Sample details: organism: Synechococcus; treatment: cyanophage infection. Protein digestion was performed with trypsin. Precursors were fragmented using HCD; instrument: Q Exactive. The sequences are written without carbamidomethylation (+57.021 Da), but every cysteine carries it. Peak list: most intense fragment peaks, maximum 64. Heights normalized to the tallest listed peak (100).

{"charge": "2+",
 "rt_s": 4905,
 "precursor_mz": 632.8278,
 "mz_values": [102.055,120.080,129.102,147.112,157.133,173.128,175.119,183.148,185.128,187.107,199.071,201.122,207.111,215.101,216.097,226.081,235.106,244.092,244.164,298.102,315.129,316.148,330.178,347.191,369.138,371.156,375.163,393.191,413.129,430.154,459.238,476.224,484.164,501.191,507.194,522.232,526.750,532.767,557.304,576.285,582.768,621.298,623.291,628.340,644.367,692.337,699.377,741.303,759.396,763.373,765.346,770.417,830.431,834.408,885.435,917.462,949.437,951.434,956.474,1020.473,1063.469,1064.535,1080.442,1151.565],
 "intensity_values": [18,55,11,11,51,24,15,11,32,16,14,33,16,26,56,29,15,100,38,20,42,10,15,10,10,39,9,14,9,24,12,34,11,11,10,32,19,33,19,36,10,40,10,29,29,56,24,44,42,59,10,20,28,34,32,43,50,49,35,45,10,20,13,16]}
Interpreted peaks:
147.112: y1
244.164: y2
644.367: y6
759.396: y7
830.431: y8
917.462: y9
459.238: y9++
1064.535: y10
532.767: y10++
1151.565: y11
576.285: y11++
201.122: b2
129.102: y1-H2O
330.178: b3-H2O
173.128: a2
120.080: F immonium
Assignment: ISFSAN(deam)NASKPK
Conf.: 95%
Alternative assignments: -
Mods: deamidation on N6 | Molecular formula: C55H89N15O19 | Matched intensity: 26% | Cleavages seen: 8 of 11 | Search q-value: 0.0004